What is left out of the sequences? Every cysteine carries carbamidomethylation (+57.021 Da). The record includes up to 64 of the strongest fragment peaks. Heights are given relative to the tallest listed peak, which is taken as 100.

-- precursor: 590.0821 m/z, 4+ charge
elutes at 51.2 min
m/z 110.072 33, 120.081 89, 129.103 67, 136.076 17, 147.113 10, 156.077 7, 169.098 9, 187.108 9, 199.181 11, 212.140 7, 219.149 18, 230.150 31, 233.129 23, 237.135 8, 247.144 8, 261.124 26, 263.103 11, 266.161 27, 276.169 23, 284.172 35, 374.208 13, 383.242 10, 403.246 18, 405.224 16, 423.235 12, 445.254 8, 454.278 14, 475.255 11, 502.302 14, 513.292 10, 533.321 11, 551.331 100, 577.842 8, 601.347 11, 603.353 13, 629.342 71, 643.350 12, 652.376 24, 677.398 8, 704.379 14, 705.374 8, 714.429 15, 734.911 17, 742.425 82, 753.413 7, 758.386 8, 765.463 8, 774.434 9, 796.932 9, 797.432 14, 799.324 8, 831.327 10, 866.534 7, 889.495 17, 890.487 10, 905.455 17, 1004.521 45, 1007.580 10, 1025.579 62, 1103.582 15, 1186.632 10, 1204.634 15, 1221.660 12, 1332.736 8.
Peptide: VFRPELFDVTKPYITPAVHK
ID confidence: 0.99
Elemental formula: C113H173N27O28 | Protein: N(6)-adenine-specific methyltransferase METTL4 (METTL4, Q8N3J2) | Residues: 87-106 | Species: Homo sapiens | Residues whose order the peaks leave open: P4-E5, P12-Y13
Annotation: immonium H 110.072, immonium F 120.081, y1-H2O+ 129.103, immonium Y 136.076, y1+ 147.113, PA internal 169.098, TK-H2O internal 212.140, a2+ 219.149, TK internal 230.150, PY-CO internal 233.129, VH internal 237.135, b2+ 247.144, PY internal 261.124, FD internal 263.103, y2-H2O+ 266.161, y5++ 276.169, y2+ 284.172, PYI internal 374.208, y3+ 383.242, b3+ 403.246, PAVH internal 405.224, b7++ 445.254, y4+ 454.278, LFDV internal 475.255, KPYI internal 502.302, y9++ 513.292, y5+ 551.331, a5+ 601.347, b5+ 629.342, PYITPA internal 643.350, y6+ 652.376, y12++ 677.398, a6+ 714.429, y13++ 734.911, b6+ 742.425, y19+++ 753.413, y7+ 765.463, b13++ 796.932, b13++ iso1 797.432, b7+ 889.495, b8+ 1004.521, y9+ 1025.579, b9+ 1103.582, b10-H2O+ 1186.632, b10+ 1204.634, b11+ 1332.736

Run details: Material from Homo sapiens was analysed. MS2 fragmentation method: HCD.